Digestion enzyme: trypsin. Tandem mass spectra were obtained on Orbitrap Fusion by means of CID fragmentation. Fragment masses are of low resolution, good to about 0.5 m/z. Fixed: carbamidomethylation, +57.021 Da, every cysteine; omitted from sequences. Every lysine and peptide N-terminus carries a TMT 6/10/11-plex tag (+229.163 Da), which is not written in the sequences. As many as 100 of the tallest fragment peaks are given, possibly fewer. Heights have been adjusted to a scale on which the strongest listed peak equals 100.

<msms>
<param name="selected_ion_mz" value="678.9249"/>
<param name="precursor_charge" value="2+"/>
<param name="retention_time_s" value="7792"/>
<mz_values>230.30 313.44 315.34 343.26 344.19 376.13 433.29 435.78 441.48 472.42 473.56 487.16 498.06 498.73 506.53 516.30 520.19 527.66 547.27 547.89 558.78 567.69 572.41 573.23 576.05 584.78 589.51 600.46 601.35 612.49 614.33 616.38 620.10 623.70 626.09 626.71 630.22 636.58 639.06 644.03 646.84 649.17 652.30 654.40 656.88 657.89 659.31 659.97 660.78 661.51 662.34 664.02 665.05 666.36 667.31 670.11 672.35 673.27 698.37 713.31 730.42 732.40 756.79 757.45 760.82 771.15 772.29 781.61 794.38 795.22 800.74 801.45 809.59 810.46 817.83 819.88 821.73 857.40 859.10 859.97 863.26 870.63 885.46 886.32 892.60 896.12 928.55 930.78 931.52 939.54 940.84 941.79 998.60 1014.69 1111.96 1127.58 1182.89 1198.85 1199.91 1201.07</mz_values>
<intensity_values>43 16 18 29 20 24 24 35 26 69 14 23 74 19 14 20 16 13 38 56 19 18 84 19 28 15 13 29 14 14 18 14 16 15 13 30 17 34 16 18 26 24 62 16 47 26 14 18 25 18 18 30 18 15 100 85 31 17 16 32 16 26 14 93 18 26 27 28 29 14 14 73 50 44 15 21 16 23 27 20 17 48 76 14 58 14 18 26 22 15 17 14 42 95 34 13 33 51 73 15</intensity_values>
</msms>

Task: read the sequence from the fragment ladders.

The precursor at m/z 678.9249, charge 2+, has a neutral mass of 1355.835 Da.

y series, C-terminal end first, starting from the mass of water plus a proton (19.018):
y ion 600.46: +581.44 = an open gap
y ion 713.31: +112.85 = L/I
y ion 885.46: +172.15 = a gap that fits A + T, or D + G (order open)
y ion 1014.69: +129.23 = E
Delta mass, final y ion to intact peptide (MH+): 342.15 = L/I with the terminal +229.16

Stepping through the b ions from the N-terminus, beginning from a proton (1.007):
b1 343.26: +342.25 = L/I with the terminal +229.16
b2 472.42: +129.16 = E
b ion 757.45: +285.03 = a gap that fits E + R, or V + W (order open)
b ion 870.63: +113.18 = L/I
b ion 998.60: +127.97 = Q
b ion 1111.96: +113.36 = L/I
b ion 1182.89: +70.93 = A
Step from the last b ion to MH+ less water: 155.94 = R

That gives LE<172.15>LLQLAR; these steps do not settle the rest. Mass does not tell L from I, so L stands for either.

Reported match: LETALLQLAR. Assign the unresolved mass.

Gap 172.15 -> TA (172.085)
The whole peptide comes to 1355.834 Da, against 1355.835 measured.

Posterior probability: 99%
Assigned peaks: {"600.46": "y5", "713.31": "y6 +L", "885.46": "y8 +TA", "1014.69": "y9 +E", "343.26": "b1 +L", "472.42": "b2 +E", "757.45": "b5 +TAL", "870.63": "b6 +L", "998.60": "b7 +Q", "1111.96": "b8 +L", "1182.89": "b9 +A", "315.34": "a1", "616.38": "a4", "670.11": "prec-H2O++", "473.56": "b2 13C", "601.35": "y5 13C", "886.32": "y8 13C"}